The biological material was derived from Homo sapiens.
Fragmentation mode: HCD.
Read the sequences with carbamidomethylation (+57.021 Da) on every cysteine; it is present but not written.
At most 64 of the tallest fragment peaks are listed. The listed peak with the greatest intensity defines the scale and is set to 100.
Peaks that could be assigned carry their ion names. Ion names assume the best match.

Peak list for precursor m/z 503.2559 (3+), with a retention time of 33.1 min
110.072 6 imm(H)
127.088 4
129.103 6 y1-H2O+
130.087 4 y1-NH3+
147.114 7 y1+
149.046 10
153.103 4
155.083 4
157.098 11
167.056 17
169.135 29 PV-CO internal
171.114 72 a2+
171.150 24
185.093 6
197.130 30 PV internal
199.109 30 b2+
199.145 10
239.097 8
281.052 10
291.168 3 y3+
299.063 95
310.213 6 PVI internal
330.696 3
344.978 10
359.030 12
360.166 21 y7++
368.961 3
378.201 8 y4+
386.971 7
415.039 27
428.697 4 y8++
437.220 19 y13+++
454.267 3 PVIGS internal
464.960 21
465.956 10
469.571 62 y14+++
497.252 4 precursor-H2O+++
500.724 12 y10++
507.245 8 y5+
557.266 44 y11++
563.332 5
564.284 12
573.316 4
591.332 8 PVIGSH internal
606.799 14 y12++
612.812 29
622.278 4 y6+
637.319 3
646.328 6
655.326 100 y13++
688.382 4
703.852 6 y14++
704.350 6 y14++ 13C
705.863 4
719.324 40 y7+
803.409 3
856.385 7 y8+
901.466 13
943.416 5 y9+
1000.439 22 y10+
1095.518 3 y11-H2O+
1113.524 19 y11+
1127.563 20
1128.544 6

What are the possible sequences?
TPPVIGSHPDESGSK (99%)